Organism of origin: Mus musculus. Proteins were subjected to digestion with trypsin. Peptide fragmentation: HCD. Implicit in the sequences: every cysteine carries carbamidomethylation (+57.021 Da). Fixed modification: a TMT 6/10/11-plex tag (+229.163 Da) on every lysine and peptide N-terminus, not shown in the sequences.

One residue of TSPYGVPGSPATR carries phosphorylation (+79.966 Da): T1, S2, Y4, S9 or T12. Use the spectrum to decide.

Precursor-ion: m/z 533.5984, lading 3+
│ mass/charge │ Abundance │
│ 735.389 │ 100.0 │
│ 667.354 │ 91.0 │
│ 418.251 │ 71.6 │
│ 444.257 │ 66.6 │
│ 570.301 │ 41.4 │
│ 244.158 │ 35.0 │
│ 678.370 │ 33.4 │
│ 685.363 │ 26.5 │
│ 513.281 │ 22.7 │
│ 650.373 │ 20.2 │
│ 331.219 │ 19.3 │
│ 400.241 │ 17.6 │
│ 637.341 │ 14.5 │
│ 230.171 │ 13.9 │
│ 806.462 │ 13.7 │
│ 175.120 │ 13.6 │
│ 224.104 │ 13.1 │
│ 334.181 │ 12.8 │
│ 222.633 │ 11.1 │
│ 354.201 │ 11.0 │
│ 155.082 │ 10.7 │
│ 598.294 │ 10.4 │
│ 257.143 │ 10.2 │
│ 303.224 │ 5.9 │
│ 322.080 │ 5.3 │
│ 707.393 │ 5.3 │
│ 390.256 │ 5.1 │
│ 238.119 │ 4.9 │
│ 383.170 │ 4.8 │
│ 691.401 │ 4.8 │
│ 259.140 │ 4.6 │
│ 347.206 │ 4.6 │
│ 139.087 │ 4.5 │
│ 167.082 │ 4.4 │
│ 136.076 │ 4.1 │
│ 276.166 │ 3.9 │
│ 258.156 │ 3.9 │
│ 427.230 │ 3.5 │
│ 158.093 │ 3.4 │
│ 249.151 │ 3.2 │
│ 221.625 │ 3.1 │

Site = S9; peptide = TSPYGVPGS[Phospho]PATR. The assignment to S9 agrees with y4++ at 222.633, y3+ at 347.206 and y4+ at 444.257, while the assignment to T12 does not. The ion evidence from y7++ at 383.170, b4+ at 678.370 and b5+ at 735.389 matches a modified S9 and not a modification on Y4. Looking at b2+ at 418.251, b4+ at 678.370 and b5+ at 735.389, the match is with S9, not with S2.

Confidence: 0.99
Annotation: 175.120 -> y1+ | 276.166 -> y2+ | 347.206 -> y3+ | 444.257 -> y4+ | 222.633 -> y4++ | 383.170 -> y7++ | 331.219 -> b1+ | 418.251 -> b2+ | 678.370 -> b4+ | 735.389 -> b5+ | 158.093 -> y1-NH3+ | 258.156 -> y2-H2O+ | 259.140 -> y2-NH3+ | 427.230 -> y4-NH3+ | 513.281 -> y5-H3PO4+ | 257.143 -> y5-H3PO4++ | 570.301 -> y6-H3PO4+ | 667.354 -> y7-H3PO4+ | 334.181 -> y7-H3PO4++ | 400.241 -> b2-H2O+ | 303.224 -> a1+ | 390.256 -> a2+ | 650.373 -> a4+ | 707.393 -> a5+ | 155.082 -> int(PG) | 322.080 -> int(PGS[Phospho]) | 136.076 -> Imm-Y | 230.171 -> intact tag